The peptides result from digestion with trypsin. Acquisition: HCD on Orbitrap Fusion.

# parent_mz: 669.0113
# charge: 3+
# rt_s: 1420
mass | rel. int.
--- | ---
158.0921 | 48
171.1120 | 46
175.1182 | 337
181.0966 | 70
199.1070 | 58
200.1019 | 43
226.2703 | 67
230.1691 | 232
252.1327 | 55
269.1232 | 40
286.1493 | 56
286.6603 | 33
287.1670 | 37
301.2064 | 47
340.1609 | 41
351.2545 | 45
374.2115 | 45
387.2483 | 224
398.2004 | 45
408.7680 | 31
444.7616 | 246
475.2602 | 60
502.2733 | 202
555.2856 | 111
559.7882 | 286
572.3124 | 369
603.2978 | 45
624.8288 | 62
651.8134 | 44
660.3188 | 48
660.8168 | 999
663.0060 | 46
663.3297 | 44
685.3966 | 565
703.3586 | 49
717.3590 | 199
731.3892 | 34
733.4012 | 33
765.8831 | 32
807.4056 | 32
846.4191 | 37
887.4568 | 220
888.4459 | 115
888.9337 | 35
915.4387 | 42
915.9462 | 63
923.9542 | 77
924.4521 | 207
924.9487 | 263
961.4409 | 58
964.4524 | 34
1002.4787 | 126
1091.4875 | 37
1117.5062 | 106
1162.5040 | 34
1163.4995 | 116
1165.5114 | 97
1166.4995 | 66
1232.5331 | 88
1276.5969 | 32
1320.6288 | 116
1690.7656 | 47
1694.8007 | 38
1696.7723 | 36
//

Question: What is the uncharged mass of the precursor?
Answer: The value is 2004.012 Da, the product of (m/z − 1.00728) and 3.

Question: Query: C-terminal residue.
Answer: R, that is, arginine.

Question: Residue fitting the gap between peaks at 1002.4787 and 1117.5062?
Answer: The gap equals 115.0275 and corresponds to aspartate (D), which has a residue mass of 115.0269.

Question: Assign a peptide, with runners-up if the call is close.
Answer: (+229.16)-AK(+229.16)DDDDSDIPTAQR [99%]

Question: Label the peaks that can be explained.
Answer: 660.8168 [b8(2+)]; 685.3966 [y6]; 572.3124 [y5]; 175.1182 [y1]; 559.7882 [b6(2+)]; 444.7616 [b4(2+)]; 230.1691 [tag ion]; 387.2483 [b3(2+)]; 887.4568 [y8]; 502.2733 [b5(2+)]; 717.3590 [b9(2+)]; 1002.4787 [y9]; 1320.6288 [b8]; 555.2856 [y5-NH3]; 1117.5062 [y10]; 1232.5331 [y11]; 181.0966 [PT-H2O internal]; 475.2602 [y4]; 199.1070 [PT internal]; 286.1493 [y2-NH3]; 158.0921 [y1-NH3]; 301.2064 [b1]; 171.1120 [PT-CO internal]; 663.0060 [parent-H2O(3+)]; 398.2004 [PTAQ internal]; 603.2978 [b7(2+)]; 374.2115 [y3]; 651.8134 [b8-H2O(2+)]; 663.3297 [parent-NH3(3+)]; 200.1019 [AQ internal]; 286.6603 [y5(2+)]; 807.4056 [b11-H2O(2+)]; 765.8831 [b10(2+)]